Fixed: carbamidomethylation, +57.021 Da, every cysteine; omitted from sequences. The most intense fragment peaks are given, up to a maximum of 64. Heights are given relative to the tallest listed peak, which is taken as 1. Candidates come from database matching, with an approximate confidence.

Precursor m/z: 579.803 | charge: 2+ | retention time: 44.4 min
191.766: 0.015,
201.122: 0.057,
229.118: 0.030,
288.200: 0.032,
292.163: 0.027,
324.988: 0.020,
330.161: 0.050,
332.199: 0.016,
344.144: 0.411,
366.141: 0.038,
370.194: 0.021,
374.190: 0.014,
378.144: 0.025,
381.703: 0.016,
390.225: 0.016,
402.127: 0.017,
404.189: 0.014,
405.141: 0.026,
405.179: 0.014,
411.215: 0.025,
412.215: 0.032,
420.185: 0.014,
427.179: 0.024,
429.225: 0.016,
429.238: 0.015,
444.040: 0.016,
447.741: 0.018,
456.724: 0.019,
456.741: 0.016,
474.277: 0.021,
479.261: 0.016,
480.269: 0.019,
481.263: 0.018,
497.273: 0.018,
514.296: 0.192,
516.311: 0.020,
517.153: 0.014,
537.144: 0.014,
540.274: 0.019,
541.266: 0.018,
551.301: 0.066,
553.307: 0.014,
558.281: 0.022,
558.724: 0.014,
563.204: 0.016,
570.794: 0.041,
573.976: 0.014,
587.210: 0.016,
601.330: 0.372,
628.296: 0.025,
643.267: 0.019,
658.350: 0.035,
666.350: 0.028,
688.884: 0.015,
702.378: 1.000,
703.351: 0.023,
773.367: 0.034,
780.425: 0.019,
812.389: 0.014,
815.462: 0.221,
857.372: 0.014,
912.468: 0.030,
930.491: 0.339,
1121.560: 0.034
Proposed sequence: DLDITSPELR - 0.99
Modified residues: none | Molecular formula: C49H83N13O19 | Calculated mass: 1157.5928 Da | Bond coverage: 6 of 9 | Protein: E3 ubiquitin-protein ligase TRIM21 (TRIM21, P19474) | Organism: Homo sapiens
Fragment matches:
702.378: y6
344.144: b3
601.330: y5
930.491: y8
815.462: y7
514.296: y4
201.122: a2
570.794: prec-H2O^2+
288.200: y2
912.468: y8-H2O
229.118: b2
292.163: y5-H2O^2+
558.281: b5
497.273: y4-NH3
456.741: y8-H2O^2+

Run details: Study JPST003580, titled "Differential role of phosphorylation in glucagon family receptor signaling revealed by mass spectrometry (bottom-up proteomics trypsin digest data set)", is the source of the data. Species: Homo sapiens. Conditions of this sample: strain: FreeStyle 293-F; material: cells; treatment: vehicle (DMSO); time: 10 min. Protease: trypsin.